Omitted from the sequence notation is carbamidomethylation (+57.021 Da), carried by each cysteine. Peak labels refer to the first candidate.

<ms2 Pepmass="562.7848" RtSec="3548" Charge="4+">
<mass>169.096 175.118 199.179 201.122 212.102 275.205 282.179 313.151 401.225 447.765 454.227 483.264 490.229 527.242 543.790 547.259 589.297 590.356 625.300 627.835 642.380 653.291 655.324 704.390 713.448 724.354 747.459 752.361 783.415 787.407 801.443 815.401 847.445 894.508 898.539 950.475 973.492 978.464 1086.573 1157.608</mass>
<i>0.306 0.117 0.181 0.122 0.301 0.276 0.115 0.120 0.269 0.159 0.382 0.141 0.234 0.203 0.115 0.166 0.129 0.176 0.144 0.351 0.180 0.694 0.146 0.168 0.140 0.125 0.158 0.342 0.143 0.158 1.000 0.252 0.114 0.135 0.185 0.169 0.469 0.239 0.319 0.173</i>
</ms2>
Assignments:
- y7, 801.443
- b5, 653.291
- y9, 973.492
- internal PALGD, 454.227
- y12++, 627.835
- b6, 752.361
- y10, 1086.573
- internal PA, 169.096
- internal NP, 212.102
- y2, 275.205
- y7++, 401.225
- b18-H2O++, 978.464
- b4, 490.229
- internal PNSLD, 527.242
- y11, 1157.608
- y6, 704.390
- a5, 625.300
- b5-CH4SO, 589.297
- internal SL, 201.122
- y10++, 543.790
- internal PAL, 282.179
Possible identities:
1) M[Oxidation]KDVYVQNPALGDPNSLDKK (prob. 0.99)
Calculated mass: 2247.1205 Da
Precursor error: -4.6 ppm
Explained intensity: 68%
Bond coverage: 10 of 19
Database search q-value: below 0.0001
Protein match: FNBP1 (MEDL_18823, A0A8S3R946)
Position in protein: 381-400
Organism: Mytilus edulis
Observed mass: 2247.110 Da

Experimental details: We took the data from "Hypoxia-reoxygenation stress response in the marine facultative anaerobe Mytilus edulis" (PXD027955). Sampled organism(s): Mytilus edulis. The digesting enzyme was trypsin. MS instrument: Q Exactive.